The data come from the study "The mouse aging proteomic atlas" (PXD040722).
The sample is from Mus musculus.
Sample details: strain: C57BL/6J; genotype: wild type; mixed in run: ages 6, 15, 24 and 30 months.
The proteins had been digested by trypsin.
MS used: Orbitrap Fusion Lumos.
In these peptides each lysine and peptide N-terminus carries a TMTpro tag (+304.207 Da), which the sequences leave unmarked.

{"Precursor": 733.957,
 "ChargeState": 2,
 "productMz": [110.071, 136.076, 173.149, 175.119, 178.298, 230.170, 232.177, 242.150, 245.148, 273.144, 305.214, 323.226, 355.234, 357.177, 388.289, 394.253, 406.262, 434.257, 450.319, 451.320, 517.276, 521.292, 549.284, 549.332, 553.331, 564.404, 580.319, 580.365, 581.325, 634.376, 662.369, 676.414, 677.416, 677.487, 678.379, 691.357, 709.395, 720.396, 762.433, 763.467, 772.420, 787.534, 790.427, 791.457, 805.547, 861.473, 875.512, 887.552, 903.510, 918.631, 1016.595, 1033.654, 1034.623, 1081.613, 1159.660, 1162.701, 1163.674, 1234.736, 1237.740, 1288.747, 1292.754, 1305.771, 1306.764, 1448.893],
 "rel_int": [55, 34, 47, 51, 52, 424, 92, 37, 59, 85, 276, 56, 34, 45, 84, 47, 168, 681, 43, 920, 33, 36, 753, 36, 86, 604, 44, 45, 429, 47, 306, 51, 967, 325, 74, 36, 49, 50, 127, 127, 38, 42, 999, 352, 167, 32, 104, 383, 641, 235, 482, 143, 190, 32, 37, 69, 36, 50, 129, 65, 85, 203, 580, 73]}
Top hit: EDLQILK (moderate, 75%); EDIQLLK (very low, 25%)
Labelled peaks, taking the likeliest candidate: {"790.427": "b(4)", "451.320": "y(1)", "549.284": "b(2)", "434.257": "b(1)", "903.510": "b(5)", "564.404": "y(2)", "1016.595": "b(6)", "677.487": "y(3)", "662.369": "b(3)", "305.214": "whole tag", "918.631": "y(5)", "406.262": "a(1)", "805.547": "y(4)", "1033.654": "y(6)", "762.433": "a(4)", "875.512": "a(5)", "634.376": "a(3)", "357.177": "int. DLQ", "787.534": "y(4)-H2O", "772.420": "b(4)-H2O", "242.150": "int. LQ", "521.292": "a(2)", "355.234": "int. LQI"}